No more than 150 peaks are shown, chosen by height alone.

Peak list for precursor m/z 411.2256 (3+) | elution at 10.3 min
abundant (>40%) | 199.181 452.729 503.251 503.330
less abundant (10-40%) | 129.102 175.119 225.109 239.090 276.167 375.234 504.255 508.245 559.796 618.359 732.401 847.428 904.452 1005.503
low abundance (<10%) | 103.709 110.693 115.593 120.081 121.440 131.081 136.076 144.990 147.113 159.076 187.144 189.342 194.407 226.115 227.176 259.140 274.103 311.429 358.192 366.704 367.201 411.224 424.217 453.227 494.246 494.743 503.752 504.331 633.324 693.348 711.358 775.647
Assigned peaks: 175.119 y1, 276.167 y2, 375.234 y3, 503.330 y4, 618.359 y5, 732.401 y6, 366.704 y6^2, 847.428 y7, 424.217 y7^2, 904.452 y8, 452.729 y8^2, 1005.503 y9, 503.251 y9^2, 559.796 y10^2, 227.176 b2, 259.140 y2-17, 358.192 y6-17^2, 494.246 y9-18^2, 199.181 a2, 411.224 precursor^3, 131.081 TG-28 internal, 159.076 TG internal, 274.103 TGD internal, 453.227 y8^2 13C, 494.743 y9-18^2 13C, 503.752 y9^2 13C, 504.331 y4 13C
Ranked matches:
1) ILTGDNDKVTR (confidence 99%)
Modifications: none
Chemical formula: C51H90N16O19
Calculated monoisotopic mass: 1230.6568 Da
Precursor error: -1.5 ppm
Intensity explained: 71%
Protein match: Magnesium-transporting ATPase, P-type 1 (mgtA, Q180M0)
Taxon: Clostridioides difficile
Residues whose order the peaks leave open: none

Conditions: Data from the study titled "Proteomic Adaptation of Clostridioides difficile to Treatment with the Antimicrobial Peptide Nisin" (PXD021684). The material is from Clostridioides difficile 630. Sample conditions: strain: 630Δerm; genotype: wild type; material: cells; medium: brain heart infusion; treatment: none (control, before nisin); time: 0 min; extract: membrane fraction; method: Q Exactive, top10 DDA. For digestion, trypsin was used. Ion dissociation was performed by HCD.